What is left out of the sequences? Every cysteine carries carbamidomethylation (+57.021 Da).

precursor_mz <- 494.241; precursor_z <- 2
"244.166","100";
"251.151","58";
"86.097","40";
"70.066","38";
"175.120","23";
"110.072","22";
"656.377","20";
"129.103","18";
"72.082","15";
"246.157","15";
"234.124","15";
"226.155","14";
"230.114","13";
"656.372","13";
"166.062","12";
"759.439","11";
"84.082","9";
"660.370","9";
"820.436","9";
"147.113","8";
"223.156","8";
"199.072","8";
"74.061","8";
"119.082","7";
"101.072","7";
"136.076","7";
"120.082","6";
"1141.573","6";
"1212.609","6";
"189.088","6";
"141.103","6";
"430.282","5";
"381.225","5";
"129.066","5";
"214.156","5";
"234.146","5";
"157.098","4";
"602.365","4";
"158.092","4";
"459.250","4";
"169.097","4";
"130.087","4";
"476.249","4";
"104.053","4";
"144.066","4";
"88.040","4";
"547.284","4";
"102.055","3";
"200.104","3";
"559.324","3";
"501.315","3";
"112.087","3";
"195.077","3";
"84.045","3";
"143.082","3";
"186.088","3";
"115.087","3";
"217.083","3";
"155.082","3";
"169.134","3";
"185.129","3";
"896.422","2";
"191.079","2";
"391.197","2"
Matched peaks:
mz,ion
70.07,P immonium
74.06,T immonium
84.05,E-H2O immonium
86.10,L/I immonium
88.04,a1
102.06,E immonium
112.09,R-NH3 immonium
158.09,y1-NH3
175.12,y1
189.09,a2
199.07,b2-H2O
217.08,b2
430.28,y4
559.32,y5
656.37,y6
Proposed peptides: {"DTDPEAAIR": "almost certain"}
Explained intensity: 25%; Backbone bonds with an ion: 5 of 8; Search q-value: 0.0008; Source protein: Glutamate synthase (NADPH) large chain (gltB1, A0ABY3ZAX9); Protein's organism: Streptomyces rimosus; Residues the ladder does not order: D1-T2, A6-I8

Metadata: Species sampled: Streptomyces rimosus subsp. rimosus. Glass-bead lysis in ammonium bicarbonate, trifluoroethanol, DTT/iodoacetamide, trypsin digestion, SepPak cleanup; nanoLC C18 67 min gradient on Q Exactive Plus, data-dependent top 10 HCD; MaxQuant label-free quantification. Protease used: trypsin. The software merged each recognised isotope cluster into one peak at charge 1.